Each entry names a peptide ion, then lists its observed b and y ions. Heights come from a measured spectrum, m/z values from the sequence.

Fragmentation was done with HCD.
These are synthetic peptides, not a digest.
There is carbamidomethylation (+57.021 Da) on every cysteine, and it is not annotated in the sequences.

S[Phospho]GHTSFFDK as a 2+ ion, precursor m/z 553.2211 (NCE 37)
147.113 -> I=100 <y1>
262.140 -> I=96 <y2>
362.086 -> I=11 <b3>
409.208 -> I=46 <y3>
441.211 -> I=15 <y7^2>
463.134 -> I=2 <b4>
469.722 -> I=2 <y8^2>
550.166 -> I=2 <b5>
556.277 -> I=16 <y4>
643.309 -> I=29 <y5>
697.234 -> I=4 <b6>
744.356 -> I=72 <y6>
881.415 -> I=2 <y7>

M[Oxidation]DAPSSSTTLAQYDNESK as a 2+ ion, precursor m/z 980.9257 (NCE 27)
147.113 -> I=3 <y1>
234.145 -> I=10 <y2>
263.070 -> I=95 <b2>
334.107 -> I=100 <b3>
363.187 -> I=2 <y3>
431.159 -> I=2 <b4>
477.230 -> I=13 <y4>
518.192 -> I=4 <b5>
592.257 -> I=19 <y5>
605.224 -> I=3 <b6>
692.256 -> I=3 <b7>
755.321 -> I=31 <y6>
793.303 -> I=2 <b8>
814.376 -> I=63 <y15^2>
849.894 -> I=19 <y16^2>
883.379 -> I=25 <y7>
894.351 -> I=4 <b9>
954.416 -> I=58 <y8>
1007.435 -> I=5 <b10>
1067.500 -> I=20 <y9>
1078.472 -> I=4 <b11>
1168.548 -> I=22 <y10>
1206.531 -> I=3 <b12>
1269.596 -> I=20 <y11>
1356.628 -> I=20 <y12>
1443.660 -> I=15 <y13>
1530.692 -> I=10 <y14>
1627.745 -> I=80 <y15>
1698.782 -> I=4 <y16>

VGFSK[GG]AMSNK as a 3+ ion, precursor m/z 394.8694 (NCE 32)
131.081 -> I=3 <y2^2>
147.113 -> I=63 <y1>
157.097 -> I=25 <b2>
261.156 -> I=35 <y2>
304.166 -> I=4 <b3>
348.188 -> I=75 <y3>
391.198 -> I=3 <b4>
396.705 -> I=4 <y6^2>
440.221 -> I=12 <y7^2>
479.228 -> I=67 <y4>
513.755 -> I=5 <y8^2>
550.265 -> I=100 <y5>
792.403 -> I=14 <y6>
879.435 -> I=30 <y7>